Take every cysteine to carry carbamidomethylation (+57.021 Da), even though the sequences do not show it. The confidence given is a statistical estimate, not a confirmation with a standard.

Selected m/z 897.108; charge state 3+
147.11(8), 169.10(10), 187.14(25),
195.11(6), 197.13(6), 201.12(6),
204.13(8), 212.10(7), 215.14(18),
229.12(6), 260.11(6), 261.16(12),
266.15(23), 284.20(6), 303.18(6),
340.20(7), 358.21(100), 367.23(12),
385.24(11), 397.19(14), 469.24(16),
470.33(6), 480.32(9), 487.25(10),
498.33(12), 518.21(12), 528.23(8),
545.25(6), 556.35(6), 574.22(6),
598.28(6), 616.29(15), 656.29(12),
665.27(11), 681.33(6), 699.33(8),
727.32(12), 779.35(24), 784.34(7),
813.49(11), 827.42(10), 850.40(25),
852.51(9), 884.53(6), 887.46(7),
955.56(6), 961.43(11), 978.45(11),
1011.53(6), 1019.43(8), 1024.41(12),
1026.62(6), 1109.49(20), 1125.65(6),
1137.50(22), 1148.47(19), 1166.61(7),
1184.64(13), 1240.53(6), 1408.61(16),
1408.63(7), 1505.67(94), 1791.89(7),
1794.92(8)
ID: TLLGIIDCVQAPPAMMQAYEEPGGK
Confidence: 99%
Runners-up: none
Modifications: only the fixed ones
Formula: C117H189N29O37S3
Backbone bonds with an ion: 17 of 24
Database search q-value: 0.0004
Order taken from the database: T1-L2, L3-G4, I6-A11
Explained peaks: 358.21 = y4, 1505.67 = y14, 850.40 = y8, 187.14 = a2, 779.35 = y7, 266.15 = int. APP, 1109.49 = y10, 215.14 = b2, 469.24 = y5-18, 616.29 = y6, 397.19 = int. PPAM, 1184.64 = b11, 261.16 = y3, 498.33 = b5, 367.23 = b4-18, 656.29 = y12(2+), 961.43 = y9-17, 385.24 = b4, 978.45 = y9, 487.25 = y5, 169.10 = int. AP, 480.32 = b5-18, 147.11 = y1, 204.13 = y2, 528.23 = int. PPAMM, 212.10 = int. PGG, 1408.63 = y13, 340.20 = y4-18, 1166.61 = b11-18, 201.12 = int. ID-28, 229.12 = int. ID, 470.33 = a5, 598.28 = y6-18, 260.11 = int. CV, 195.11 = int. PP, 284.20 = int. LLG, 197.13 = b2-18, 1240.53 = y11

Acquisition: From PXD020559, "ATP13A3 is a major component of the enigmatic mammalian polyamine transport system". Organism of origin: Cricetulus griseus. The study asks why mutant Chinese hamster ovary cells (CHO-MG) take up less polyamine and resist the polyamine synthesis inhibitor MGBG. Label-free membrane proteomics compared four biological replicates each of wild-type CHO and CHO-MG cells, alongside genome sequencing and knockdown or complementation of ATP13A3. Sample details: strain: CHO cells; material: cells; extract: membrane fraction. Enzyme used for proteolysis: trypsin. The peptides were measured on Q Exactive HF. Charge deconvolution was applied to those fragments whose charge was readable.